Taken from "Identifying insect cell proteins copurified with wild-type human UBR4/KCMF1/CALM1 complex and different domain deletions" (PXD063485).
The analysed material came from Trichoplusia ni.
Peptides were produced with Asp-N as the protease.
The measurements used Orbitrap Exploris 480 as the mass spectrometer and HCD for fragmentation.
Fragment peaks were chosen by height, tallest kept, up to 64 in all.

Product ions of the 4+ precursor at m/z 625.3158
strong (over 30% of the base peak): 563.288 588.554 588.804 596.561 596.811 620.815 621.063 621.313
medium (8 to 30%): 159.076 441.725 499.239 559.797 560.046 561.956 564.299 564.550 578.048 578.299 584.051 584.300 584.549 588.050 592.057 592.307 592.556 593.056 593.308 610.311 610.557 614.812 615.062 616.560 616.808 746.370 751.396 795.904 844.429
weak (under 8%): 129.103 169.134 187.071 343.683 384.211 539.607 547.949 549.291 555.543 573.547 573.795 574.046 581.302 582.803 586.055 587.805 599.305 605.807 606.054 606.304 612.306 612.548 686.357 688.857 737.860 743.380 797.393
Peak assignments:
mz,ion
686.357,y5
343.683,y5++
751.396,y12++
539.607,y13+++ +D
564.299,y18++++
596.561,y19++++ +E
384.211,b6++
441.725,b7++ +D
499.239,b8++ +D
561.956,b14+++
797.393,y6-H2O
599.305,y9-NH3++
593.308,b5-H2O
620.815,precursor-H2O++++
621.063,precursor-NH3++++
564.550,y18++++ isotope
596.811,y19++++ isotope
621.313,precursor-NH3++++ isotope
Proposed sequence: DERPLRDDSSLSRREERPRE
Posterior probability: 0.90
Alternatives: none
Calculated mass: 2497.2382 Da; Error: -1.6 ppm; Intensity explained: 42%; Taxon: Trichoplusia ni; Measured neutral mass: 2497.234 Da